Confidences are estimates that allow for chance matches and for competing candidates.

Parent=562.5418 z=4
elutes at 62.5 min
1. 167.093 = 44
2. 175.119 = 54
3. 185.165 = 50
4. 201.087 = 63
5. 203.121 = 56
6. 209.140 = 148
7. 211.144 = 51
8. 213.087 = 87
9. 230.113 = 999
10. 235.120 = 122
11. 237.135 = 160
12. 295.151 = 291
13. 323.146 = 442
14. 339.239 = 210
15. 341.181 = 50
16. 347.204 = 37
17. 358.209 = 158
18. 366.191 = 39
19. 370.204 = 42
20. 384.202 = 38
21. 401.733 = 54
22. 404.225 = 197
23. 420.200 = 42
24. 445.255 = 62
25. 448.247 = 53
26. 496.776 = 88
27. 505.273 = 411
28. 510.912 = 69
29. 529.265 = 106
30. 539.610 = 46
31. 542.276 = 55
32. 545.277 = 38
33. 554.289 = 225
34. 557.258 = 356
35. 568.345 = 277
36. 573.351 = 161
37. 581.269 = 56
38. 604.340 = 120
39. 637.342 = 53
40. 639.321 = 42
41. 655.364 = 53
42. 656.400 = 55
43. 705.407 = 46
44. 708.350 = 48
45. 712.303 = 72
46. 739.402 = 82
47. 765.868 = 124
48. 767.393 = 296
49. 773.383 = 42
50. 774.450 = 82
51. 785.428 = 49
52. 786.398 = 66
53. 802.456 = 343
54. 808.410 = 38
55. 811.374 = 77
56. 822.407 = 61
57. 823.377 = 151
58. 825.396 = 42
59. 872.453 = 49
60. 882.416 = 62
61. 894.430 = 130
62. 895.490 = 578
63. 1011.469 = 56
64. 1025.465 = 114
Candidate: HVFASLMLAHGHGDGLVTGATR, 0.99
PTMs: none | Molecular formula: C98H155N31O28S | Mass error: +0.1 ppm | Matched intensity: 37% | Bonds covered: 14 of 21 | Protein's organism: Paracoccus denitrificans | Residues whose order the peaks leave open: H1-V2, A4-S5, L8-A9, G11-D14, A20-T21
Fragment ions: {"230.113": "int TGA", "505.273": "y5", "554.289": "b10++", "404.225": "y4", "237.135": "b2", "209.140": "a2", "765.868": "b15++", "604.340": "y6", "774.450": "y8", "510.912": "b15+++", "786.398": "b7", "822.407": "b16++", "542.276": "b5", "175.119": "y1", "637.342": "b6-H2O", "655.364": "b6", "872.453": "y9-NH3", "639.321": "y13++", "366.191": "b3-H2O", "384.202": "b3", "347.204": "y3"}

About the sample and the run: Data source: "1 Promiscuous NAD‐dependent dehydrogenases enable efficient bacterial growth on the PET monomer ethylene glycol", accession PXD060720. Source organism: Paracoccus denitrificans SD1. Sample details: material: cells. Protein digestion was performed with trypsin. Peptides were fragmented with HCD and the spectra were recorded on Orbitrap Exploris 480.